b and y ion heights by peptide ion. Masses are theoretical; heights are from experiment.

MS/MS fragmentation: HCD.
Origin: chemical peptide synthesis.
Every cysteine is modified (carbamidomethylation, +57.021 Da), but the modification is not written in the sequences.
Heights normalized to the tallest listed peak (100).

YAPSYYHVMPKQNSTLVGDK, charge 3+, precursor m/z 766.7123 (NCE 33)
147.113 34 y1
235.108 51 b2
262.140 7 y2
319.161 66 y3
418.230 39 y4
531.314 13 y5
593.825 66 y11++
632.361 7 y6
659.345 20 y12++
708.879 8 y13++
719.393 16 y7
777.409 41 y14++
833.436 48 y8
858.941 36 y15++
940.472 31 y16++
961.495 30 y9
983.988 54 y17++
1032.515 100 y18++
1089.590 7 y10
1186.643 72 y11
1317.683 38 y12
1416.752 18 y13

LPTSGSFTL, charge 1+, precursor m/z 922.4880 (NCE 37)
132.102 6 y1
211.144 100 b2
233.150 58 y2
312.192 50 b3
399.224 22 b4
456.245 17 b5
543.277 19 b6
791.393 14 b8
809.404 16 y8

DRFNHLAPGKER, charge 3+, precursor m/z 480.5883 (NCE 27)
175.119 6 y1
293.669 37 y5++
329.188 8 y6++
335.656 62 b5++
385.730 3 y7++
392.198 60 b6++
419.204 6 b3
427.717 81 b7++
454.259 2 y8++
476.243 1 b8++
489.278 6 y4
533.247 7 b4
586.331 100 y5
633.323 2 b11++
657.368 44 y6
670.306 40 b5
770.452 6 y7
783.390 3 b6
854.427 9 b7

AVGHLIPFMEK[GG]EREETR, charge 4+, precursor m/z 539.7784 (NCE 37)
171.113 10 b2
175.119 19 y1
228.134 5 b3
276.167 44 y2
296.184 3 b6++
344.711 5 b7++
345.680 6 y5++
365.193 22 b4
405.209 7 y3
478.277 41 b5
522.584 7 y11+++
531.270 20 y7++
534.252 9 y4
591.361 40 b6
595.792 55 y8++
661.312 100 y9++
690.353 7 y5
734.846 55 y10++
783.372 72 y11++
839.914 9 y12++
896.457 7 y13++

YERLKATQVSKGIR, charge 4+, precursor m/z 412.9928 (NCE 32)
175.119 28 y1
225.111 1 b3++
237.163 6 y4++
263.164 3 y7+++
280.679 11 y5++
288.203 7 y2
293.113 3 b2
320.526 1 y9+++
330.214 6 y6++
345.224 100 y3
345.700 4 b5++
363.224 2 y10+++
381.219 12 b6++
392.884 3 b10+++
394.243 7 y7++
431.743 11 b7++
444.767 23 y8++
449.214 19 b3
452.953 26 y12+++
473.319 48 y4
480.285 32 y9++
495.772 12 b8++
495.967 86 y13+++
544.333 8 y10++
545.306 9 b9++
560.352 78 y5
562.298 8 b4
588.822 3 b10++
652.870 2 b11++
659.420 27 y6
690.393 10 b5
761.430 3 b6
787.478 7 y7
862.478 2 b7
888.526 2 y8

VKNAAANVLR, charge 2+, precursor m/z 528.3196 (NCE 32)
175.119 6 y1
228.171 12 b2
288.203 1 y2
342.214 6 b3
478.785 25 y9++
501.314 4 y4
572.352 13 y5
643.389 25 y6
714.426 28 y7
828.469 100 y8
956.564 2 y9

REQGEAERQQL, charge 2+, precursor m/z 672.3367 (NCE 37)
132.102 16 y1
286.151 24 b2
414.210 24 b3
478.731 74 b8++
542.760 37 b9++
544.320 22 y4
600.274 96 b5
606.789 58 b10++
671.311 62 b6
744.400 36 y6
800.353 100 b7
930.464 49 y8
956.454 17 b8
1058.522 39 y9
1187.565 45 y10

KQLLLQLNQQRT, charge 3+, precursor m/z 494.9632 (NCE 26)
120.066 4 y1
257.161 3 b2
266.646 4 y4++
276.167 13 y2
298.710 12 b5++
323.667 15 y5++
362.739 29 b6++
370.245 15 b3
380.209 12 y6++
404.225 36 y3
419.281 7 b7++
444.238 7 y7++
476.303 3 b8++
483.329 74 b4
500.780 4 y8++
532.284 54 y4
540.332 5 b9++
557.322 1 y9++
596.413 73 b5
646.327 100 y5
682.412 5 b11++
724.472 70 b6
759.411 51 y6
837.556 12 b7
887.469 5 y7
951.599 3 b8

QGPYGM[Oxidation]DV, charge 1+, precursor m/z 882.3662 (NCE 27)
283.140 4 b3
380.149 20 y3
437.170 23 y4
446.203 11 b4
503.225 5 b5
600.233 6 y5
650.260 9 b6
697.286 100 y6
754.308 17 y7
765.287 12 b7